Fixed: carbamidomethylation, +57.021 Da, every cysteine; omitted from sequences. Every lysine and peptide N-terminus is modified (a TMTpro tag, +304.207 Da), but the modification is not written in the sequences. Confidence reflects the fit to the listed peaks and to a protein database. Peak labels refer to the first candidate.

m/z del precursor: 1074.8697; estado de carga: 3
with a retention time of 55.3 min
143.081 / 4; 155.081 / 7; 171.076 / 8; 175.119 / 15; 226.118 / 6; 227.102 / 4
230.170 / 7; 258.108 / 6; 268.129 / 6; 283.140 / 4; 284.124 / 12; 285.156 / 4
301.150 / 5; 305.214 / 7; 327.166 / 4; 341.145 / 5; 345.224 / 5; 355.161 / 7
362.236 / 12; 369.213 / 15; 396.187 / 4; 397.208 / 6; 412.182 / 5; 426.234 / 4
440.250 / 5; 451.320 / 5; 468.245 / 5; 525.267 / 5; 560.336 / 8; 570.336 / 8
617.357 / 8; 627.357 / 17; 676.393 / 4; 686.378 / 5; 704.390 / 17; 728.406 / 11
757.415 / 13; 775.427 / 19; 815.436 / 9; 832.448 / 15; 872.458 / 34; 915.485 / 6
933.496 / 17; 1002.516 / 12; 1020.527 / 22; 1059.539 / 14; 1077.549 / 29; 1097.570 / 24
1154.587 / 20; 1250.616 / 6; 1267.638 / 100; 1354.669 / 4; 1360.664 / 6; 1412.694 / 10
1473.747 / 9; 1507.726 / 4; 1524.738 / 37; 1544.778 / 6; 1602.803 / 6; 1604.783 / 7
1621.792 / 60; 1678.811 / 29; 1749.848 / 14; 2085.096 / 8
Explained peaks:
- y1, 175.119
- y3, 345.224
- y5, 570.336
- y6, 627.357
- y7, 728.406
- y8, 815.436
- y9, 872.458
- y11, 1097.570
- y12, 1154.587
- y13, 1267.638
- y14, 1354.669
- y16, 1524.738
- y17, 1621.792
- y18, 1678.811
- y19, 1749.848
- b1, 362.236
- b3, 560.336
- b4, 617.357
- b5, 704.390
- b6, 775.427
- b7, 832.448
- b8, 933.496
- b9, 1020.527
- b10, 1077.549
- b13, 1360.664
- b14, 1473.747
- b15, 1544.778
- y13-NH3, 1250.616
- y16-NH3, 1507.726
- b5-H2O, 686.378
- b6-H2O, 757.415
- b8-H2O, 915.485
- b9-H2O, 1002.516
- b10-H2O, 1059.539
- a5, 676.393
- internal-GP[+15.9949]-CO, 143.081
- internal-GP, 155.081
- internal-GP[+15.9949], 171.076
- internal-PQ, 226.118
- internal-P[+15.9949]P[+15.9949], 227.102
- internal-SGP[+15.9949], 258.108
- internal-GPP[+15.9949], 268.129
- internal-GPQ, 283.140
- internal-GP[+15.9949]P[+15.9949], 284.124
- internal-GP[+15.9949]P[+15.9949]G, 341.145
- internal-PP[+15.9949]GS, 355.161
- internal-P[+15.9949]GPQ, 396.187
- internal-P[+15.9949]P[+15.9949]GL, 397.208
- internal-P[+15.9949]P[+15.9949]GLA, 468.245
- internal-P[+15.9949]P[+15.9949]GLAG, 525.267
- whole tag, 305.214
Potential peptides:
- GPTGSAGTSGP[+15.9949]P[+15.9949]GLAGPP[+15.9949]GSP[+15.9949]GPQGSTGPQGIR (favoured)

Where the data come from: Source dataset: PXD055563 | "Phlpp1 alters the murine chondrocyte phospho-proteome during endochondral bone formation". The sample material stems from Mus musculus. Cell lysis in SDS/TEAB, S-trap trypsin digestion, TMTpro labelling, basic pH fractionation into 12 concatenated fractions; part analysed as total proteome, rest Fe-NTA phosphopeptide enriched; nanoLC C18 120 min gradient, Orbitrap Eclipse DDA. Sample conditions: material: chondrocytes; extract: total protein (unenriched); fraction: 08. Cleavage enzyme: trypsin.